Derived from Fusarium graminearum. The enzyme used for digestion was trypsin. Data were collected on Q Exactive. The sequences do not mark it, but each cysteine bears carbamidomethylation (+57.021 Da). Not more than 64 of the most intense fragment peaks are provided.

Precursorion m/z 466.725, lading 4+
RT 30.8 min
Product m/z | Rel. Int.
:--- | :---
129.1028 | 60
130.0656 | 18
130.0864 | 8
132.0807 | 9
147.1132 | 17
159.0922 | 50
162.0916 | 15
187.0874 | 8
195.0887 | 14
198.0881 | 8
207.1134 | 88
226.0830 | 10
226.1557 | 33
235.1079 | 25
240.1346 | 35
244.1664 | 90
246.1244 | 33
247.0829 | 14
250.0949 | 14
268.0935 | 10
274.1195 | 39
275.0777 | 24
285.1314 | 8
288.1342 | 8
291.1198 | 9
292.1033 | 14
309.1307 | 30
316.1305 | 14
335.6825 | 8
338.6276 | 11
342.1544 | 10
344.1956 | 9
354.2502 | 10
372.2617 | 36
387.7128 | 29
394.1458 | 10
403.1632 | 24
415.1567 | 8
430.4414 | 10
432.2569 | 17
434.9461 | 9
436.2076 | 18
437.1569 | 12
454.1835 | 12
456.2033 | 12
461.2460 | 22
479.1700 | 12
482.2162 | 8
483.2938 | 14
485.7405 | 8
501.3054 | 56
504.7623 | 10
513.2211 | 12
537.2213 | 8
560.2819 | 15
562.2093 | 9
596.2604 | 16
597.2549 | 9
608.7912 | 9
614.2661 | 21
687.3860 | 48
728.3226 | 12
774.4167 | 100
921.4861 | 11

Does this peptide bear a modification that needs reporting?
No modifications to list.

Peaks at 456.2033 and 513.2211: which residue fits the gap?
Taking the difference yields 57.0178, in agreement with glycine (G), residue mass 57.0215.

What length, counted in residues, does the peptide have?
Residues: 16.

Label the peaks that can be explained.
y1: 147.1132
y2: 244.1664
y3: 372.2617
y4: 501.3054
y5: 687.3860
y5++: 344.1956
y6: 774.4167
y6++: 387.7128
y7: 921.4861
y7++: 461.2460
y8++: 504.7623
b3: 309.1307
b4: 456.2033
b5: 513.2211
b6: 614.2661
y1-H2O: 129.1028
y1-NH3: 130.0864
y2-H2O: 226.1557
y3-H2O: 354.2502
y4-H2O: 483.2938
y5-NH3++: 335.6825
y9-NH3++: 560.2819
b3-H2O: 291.1198
b3-NH3: 292.1033
b6-H2O: 596.2604
b10-NH3++: 537.2213
internal GH: 195.0887
internal SF-CO: 207.1134
internal SF: 235.1079
internal SW-CO: 246.1244
internal SW: 274.1195
internal WE-CO: 288.1342
internal WE: 316.1305
internal GHF: 342.1544
internal SWE: 403.1632
imm(W): 159.0922

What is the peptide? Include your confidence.
NGHFGTNQSFSWEKPK
Estimated probability: 0.99